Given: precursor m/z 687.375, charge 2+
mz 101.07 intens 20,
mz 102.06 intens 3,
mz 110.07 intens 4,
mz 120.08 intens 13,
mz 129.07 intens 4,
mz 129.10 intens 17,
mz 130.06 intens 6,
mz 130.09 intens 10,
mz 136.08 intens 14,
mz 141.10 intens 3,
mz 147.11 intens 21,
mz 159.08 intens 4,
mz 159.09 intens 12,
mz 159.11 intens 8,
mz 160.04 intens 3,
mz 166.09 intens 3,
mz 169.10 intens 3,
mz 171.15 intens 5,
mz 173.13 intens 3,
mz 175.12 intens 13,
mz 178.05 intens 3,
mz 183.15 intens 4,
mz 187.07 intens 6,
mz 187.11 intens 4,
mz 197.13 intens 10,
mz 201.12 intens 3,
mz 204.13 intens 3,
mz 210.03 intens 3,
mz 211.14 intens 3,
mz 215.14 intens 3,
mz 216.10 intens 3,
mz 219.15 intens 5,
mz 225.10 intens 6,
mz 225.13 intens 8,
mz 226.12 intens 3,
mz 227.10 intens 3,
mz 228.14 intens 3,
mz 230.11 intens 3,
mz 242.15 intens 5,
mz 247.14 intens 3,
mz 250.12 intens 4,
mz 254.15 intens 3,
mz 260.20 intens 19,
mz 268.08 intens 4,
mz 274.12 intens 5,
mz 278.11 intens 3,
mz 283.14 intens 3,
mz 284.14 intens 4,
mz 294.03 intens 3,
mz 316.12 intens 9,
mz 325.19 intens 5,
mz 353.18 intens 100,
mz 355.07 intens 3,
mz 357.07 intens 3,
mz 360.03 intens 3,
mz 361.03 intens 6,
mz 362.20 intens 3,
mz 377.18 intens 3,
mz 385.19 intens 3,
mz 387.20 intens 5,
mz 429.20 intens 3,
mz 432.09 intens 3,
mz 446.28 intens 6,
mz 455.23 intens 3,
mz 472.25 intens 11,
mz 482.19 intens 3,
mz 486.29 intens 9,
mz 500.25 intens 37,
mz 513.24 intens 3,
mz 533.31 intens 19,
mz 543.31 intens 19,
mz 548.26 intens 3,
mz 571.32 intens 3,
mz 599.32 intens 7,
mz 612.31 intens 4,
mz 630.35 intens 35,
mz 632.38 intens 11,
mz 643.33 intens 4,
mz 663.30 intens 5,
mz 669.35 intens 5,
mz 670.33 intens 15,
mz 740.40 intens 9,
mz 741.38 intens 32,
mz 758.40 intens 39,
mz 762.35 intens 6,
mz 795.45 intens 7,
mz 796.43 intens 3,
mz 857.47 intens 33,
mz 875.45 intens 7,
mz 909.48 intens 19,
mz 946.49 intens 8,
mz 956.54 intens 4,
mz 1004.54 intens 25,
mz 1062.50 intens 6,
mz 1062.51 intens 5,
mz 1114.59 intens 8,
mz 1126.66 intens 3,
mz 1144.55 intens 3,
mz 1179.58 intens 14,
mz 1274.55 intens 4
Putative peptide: QIQFVQSGPELK
P(correct): 99%
Modified residues: none
Bond coverage: 9 of 11
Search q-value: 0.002
From protein: Immunoglobulin heavy variable V9-2 (Ighv9-2, A0A0B4J1J4)
Location: 20-31
Cleavage: one end was not made by the enzyme
Identified fragments: 101.07 -> a1, 102.06 -> Imm-E, 120.08 -> Imm-F, 129.10 -> y1-H2O, 130.09 -> y1-NH3, 147.11 -> y1, 216.10 -> int. QS, 219.15 -> int. FV-CO, 227.10 -> int. PE, 228.14 -> int. VQ, 242.15 -> b2, 247.14 -> int. FV, 260.20 -> y2, 353.18 -> b3-NH3, 486.29 -> y4, 500.25 -> b4-NH3, 543.31 -> y5, 599.32 -> b5-NH3, 630.35 -> y6, 740.40 -> y7-H2O, 741.38 -> y7-NH3, 758.40 -> y7, 857.47 -> y8, 1004.54 -> y9, 1114.59 -> y10-H2O

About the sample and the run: The sample material stems from Mus musculus. Testis lysate immunoprecipitated with anti-DNALI1 antibody and protein A/G beads; eluates acetone-precipitated, trypsin-digested; nanoLC on C18 PepMap 25 cm column, 53 min gradient, Orbitrap Fusion, HCD data-dependent acquisition. Recorded for this sample: material: testis; genotype: wild type; treatment: anti-DNALI1 immunoprecipitation; extract: anti-DNALI1 immunoprecipitate; method: Orbitrap Fusion HCD DDA. The protease used was trypsin. Where isotope peaks gave a fragment's charge, it was converted to its singly charged m/z.